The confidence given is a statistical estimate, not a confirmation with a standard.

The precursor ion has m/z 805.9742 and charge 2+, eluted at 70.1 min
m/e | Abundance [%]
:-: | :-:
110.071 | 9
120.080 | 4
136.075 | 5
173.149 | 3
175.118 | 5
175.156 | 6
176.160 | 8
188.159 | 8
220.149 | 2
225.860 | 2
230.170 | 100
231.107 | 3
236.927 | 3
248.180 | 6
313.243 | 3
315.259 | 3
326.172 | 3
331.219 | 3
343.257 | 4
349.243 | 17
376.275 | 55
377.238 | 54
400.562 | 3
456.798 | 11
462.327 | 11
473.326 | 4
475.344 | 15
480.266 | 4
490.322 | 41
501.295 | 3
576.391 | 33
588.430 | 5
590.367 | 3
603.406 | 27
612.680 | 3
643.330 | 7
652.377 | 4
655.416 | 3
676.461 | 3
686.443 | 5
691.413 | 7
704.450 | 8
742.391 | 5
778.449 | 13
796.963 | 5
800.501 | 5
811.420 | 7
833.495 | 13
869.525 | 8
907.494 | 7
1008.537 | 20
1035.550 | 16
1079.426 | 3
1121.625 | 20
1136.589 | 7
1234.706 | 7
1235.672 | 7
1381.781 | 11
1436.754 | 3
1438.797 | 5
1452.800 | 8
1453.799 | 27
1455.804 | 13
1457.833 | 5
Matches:
* (+229.16)-FILTESDTVK(+229.16), 0.99
Elemental formula: C68[13C]8H125N13[15N]2O22; Precursor error: +0.4 ppm; Matched intensity: 68%; Bonds covered: 9 of 9; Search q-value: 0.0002; Neutral mass: 1609.934 Da; Residues whose order the peaks leave open: none
Marked peaks: 230.170 = whole tag, 376.275 = y1, 377.238 = b1, 490.322 = b2, 576.391 = y3, 603.406 = b3, 1121.625 = y8, 1008.537 = y7, 349.243 = a1, 1035.550 = b7, 475.344 = y2, 833.495 = b5, 778.449 = y5, 462.327 = a2, 704.450 = b4, 1235.672 = b9, 1234.706 = y9, 907.494 = y6, 691.413 = y4, 796.963 = prec-18(2+), 686.443 = b4-18, 120.080 = Imm-F, 676.461 = a4

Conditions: The study's record names Homo sapiens and Mus musculus. Recorded for this sample: method: TMT isobaric labelling, high pH reversed-phase fractionation, nanoLC-MS/MS DDA; fraction: fraction 3. The enzyme used for digestion was trypsin. Fragmentation type: HCD.